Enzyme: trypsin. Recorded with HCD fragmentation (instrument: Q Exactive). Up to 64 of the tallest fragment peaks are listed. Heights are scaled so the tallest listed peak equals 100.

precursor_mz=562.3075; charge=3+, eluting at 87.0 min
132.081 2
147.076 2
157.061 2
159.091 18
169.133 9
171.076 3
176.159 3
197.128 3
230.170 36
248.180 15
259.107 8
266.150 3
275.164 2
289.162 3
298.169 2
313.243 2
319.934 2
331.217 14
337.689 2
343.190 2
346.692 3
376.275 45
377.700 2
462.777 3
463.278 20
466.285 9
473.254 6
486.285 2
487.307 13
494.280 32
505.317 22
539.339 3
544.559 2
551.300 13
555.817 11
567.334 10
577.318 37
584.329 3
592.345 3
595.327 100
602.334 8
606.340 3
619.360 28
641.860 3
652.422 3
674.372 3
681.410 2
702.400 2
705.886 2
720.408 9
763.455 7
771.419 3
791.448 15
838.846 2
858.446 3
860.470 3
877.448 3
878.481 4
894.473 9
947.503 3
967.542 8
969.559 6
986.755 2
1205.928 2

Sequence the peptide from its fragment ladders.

Charge 3+ and m/z 562.3075 put the neutral mass of the precursor at 1683.901 Da.

The y series goes from the C-terminus, and its starting value is water plus a proton (19.018):
y1 376.275: +357.257 = K(+229.16)
y2 505.317: +129.042 = E
y3 619.360: +114.043 = N
y4 720.408: +101.048 = T
y6 894.473: +174.065 = a mass that would fit S + S
Subtract the last y ion from the whole peptide (MH+): 790.43 = a gap that this step does not resolve

The b ions, taken from the N-terminus, build up from a proton (1.007):
b1 331.217: +330.210 = T with the terminal +229.16
b2 494.280: +163.063 = Y
b3 595.327: +101.047 = T
b5 791.448: +196.121 = a gap, perhaps P + V
b6 878.481: +87.033 = S

Across the two ladders, b 878.481 to the complement of y 720.408: 87.03 = S

Reading, N- to C-terminus: [TMT6plex]-TYT[gap 196.121]SSTNEK[TMT6plex] (unresolved stretches are given as masses).

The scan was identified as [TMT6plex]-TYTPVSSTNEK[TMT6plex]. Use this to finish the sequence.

196.121 Da is PV, whose residues add up to 196.121.
The peptide's calculated mass is 1683.909 Da.

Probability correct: 99%
Labelled peaks:
  595.33 b3
  376.28 y1
  577.32 b3-H2O
  230.17 whole tag
  494.28 b2
  619.36 y3
  505.32 y2
  791.45 b5
  331.22 b1
  487.31 y2-H2O
  567.33 a3
  894.47 y6
  169.13 int. PV-CO
  466.29 a2
  720.41 y4
  602.33 y3-NH3
  763.46 a5
  878.48 b6
  860.47 b6-H2O
  674.37 b4-H2O
  947.50 b7-H2O
  197.13 int. PV
  877.45 y6-NH3
  702.40 y4-H2O